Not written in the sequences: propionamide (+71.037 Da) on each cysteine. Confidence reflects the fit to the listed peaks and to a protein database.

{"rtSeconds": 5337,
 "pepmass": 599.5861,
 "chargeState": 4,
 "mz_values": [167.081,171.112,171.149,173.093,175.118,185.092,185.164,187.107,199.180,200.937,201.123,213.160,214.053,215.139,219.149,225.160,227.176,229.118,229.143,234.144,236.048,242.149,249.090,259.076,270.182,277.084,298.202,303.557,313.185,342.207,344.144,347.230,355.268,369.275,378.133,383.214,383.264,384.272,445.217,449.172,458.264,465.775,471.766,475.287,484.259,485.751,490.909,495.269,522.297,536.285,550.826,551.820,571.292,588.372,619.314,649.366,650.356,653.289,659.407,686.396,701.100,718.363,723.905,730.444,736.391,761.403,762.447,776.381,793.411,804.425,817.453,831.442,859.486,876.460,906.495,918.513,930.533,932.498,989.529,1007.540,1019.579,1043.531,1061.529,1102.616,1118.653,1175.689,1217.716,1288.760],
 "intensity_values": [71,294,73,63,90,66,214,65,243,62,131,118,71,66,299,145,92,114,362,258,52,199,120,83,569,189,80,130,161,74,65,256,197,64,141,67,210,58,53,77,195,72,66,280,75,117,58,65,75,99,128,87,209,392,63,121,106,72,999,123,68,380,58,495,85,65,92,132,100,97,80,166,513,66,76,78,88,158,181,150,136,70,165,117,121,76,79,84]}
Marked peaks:
| m/z | ion |
|---|---|
| 234.144 | y2 +SK |
| 347.230 | y3 +L |
| 475.287 | y4 +Q |
| 588.372 | y5 +L |
| 659.407 | y6 +A |
| 730.444 | y7 +A |
| 859.486 | y8 +E |
| 171.112 | b2 +LG |
| 270.182 | b3 +V |
| 383.264 | b4 +I |
| 1118.653 | b11 |
| 1217.716 | b12 +V |
| 1288.760 | b13 +A |
| 458.264 | y4-NH3 |
| 229.143 | y4-H2O++ |
| 550.826 | b11-H2O++ |
| 686.396 | b14-H2O++ |
| 355.268 | a4 |
| 173.093 | AT internal |
| 185.164 | VI-CO internal |
| 187.107 | VS internal |
| 199.180 | II-CO internal |
| 201.123 | LS internal |
| 213.160 | VI internal |
| 227.176 | II internal |
| 229.118 | ID internal |
| 242.149 | LQ internal |
| 249.090 | TM(+15.99) internal |
| 259.076 | M(+15.99)E-H2O internal |
| 277.084 | M(+15.99)E internal |
| 313.185 | ALQ internal |
| 378.133 | TM(+15.99)E internal |
| 449.172 | ATM(+15.99)E internal |
Likeliest peptide: LGVIIDLAHVSVATM(+15.99)EAALQLSK [near certain]
Precursor error: -1.6 ppm | Matched intensity: 58% | Cleavages seen: 13 of 22 | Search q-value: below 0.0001 | Measured neutral mass: 2394.315 Da | Order not fixed by the main ion series: L1-G2, I5-S11, T14-M15, S22-K23

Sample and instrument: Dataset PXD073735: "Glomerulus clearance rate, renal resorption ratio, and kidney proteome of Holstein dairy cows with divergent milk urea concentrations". Sample origin: Bos taurus. Sample details: strain: German Holstein; material: kidney cortex and medulla; medium: total mixed ration, 15% crude protein. Digested with trypsin. The instrument was Q Exactive HF.